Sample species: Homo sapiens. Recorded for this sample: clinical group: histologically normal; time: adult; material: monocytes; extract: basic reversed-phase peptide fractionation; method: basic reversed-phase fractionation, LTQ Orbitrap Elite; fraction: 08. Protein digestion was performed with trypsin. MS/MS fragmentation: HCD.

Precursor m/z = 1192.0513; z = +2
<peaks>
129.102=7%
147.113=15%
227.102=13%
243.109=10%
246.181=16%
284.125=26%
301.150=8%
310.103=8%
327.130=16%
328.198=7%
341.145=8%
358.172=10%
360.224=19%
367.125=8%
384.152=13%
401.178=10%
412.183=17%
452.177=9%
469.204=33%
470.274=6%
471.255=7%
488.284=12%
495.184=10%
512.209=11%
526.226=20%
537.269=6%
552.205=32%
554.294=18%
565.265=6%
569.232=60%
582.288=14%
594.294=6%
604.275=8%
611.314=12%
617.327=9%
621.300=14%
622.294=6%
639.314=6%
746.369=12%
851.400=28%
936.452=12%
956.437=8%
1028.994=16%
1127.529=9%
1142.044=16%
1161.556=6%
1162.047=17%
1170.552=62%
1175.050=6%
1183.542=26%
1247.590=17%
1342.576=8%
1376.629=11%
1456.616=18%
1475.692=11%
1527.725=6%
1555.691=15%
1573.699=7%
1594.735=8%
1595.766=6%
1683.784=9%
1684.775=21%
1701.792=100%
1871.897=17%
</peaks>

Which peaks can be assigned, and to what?
y1-H2O (129.102), y1 (147.113), internal PE (227.102), internal QN (243.109), y2 (246.181), internal PEG (284.125), b3 (327.130), y3 (360.224), b4 (384.152), internal RED (401.178), internal PEGQ (412.183), internal PEGQG (469.204), y4-H2O (470.274), y4-NH3 (471.255), y4 (488.284), b5-NH3 (495.184), b5 (512.209), b6-NH3 (552.205), b6 (569.232), internal PEGQGL (582.288), y5 (617.327), y6 (746.369), y14(2+) (851.400), y16(2+) (936.452), y18(2+) (1028.994), y20(2+) (1142.044), parent-NH3(2+) (1183.542), y10 (1247.590), y11 (1376.629), y12 (1475.692), y14-H2O (1683.784), y14-NH3 (1684.775), y14 (1701.792), y16 (1871.897)

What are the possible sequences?
[Carbamyl]-GPEGQGLPEVETREDEEQNVK - 0.99

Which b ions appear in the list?
b3, b4, b5 and b6.

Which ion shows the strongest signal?
The peak at m/z 1701.792 comes from y14, that is, the last 14 residues (PEVETREDEEQNVK), charge 1+.

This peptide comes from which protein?
Coiled-coil domain-containing protein 93 (CCDC93, Q567U6), residues 6 to 26.

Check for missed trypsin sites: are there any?
1; cleavage was missed after R13.